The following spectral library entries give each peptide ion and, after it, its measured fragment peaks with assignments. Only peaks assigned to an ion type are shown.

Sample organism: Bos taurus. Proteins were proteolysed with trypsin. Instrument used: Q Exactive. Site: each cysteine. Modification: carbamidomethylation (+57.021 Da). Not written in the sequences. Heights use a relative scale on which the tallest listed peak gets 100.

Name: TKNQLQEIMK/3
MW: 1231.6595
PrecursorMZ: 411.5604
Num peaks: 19
129.102 100 y1-H2O
130.085 12 y1-NH3
147.113 26 y1
212.139 3 b2-H2O
230.150 10 b2
278.154 26 y2
316.158 4 y5-NH3(2+)
326.179 5 b3-H2O
344.190 4 b3
391.237 8 y3
455.225 10 b4-NH3
472.249 17 b4
502.265 9 y8(2+)
520.283 16 y4
535.268 3 b9-NH3(2+)
566.307 3 y9(2+)
630.317 7 y5-H2O
631.319 32 y5-NH3
648.334 21 y5
Estimated confidence: high, 99%

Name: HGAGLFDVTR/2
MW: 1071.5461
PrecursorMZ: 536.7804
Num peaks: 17
110.072 100 Imm-H
120.081 23 Imm-F
158.092 6 y1-NH3
167.093 8 a2
175.119 35 y1
195.088 43 b2
242.149 4 int AGL
248.113 8 b3-H2O
266.124 6 b3
316.153 4 int DVT
323.141 4 b4
375.234 13 y3
637.336 9 y5
698.333 5 b7
807.426 15 y7
878.473 28 y8
935.498 52 y9
Estimated confidence: high, 99%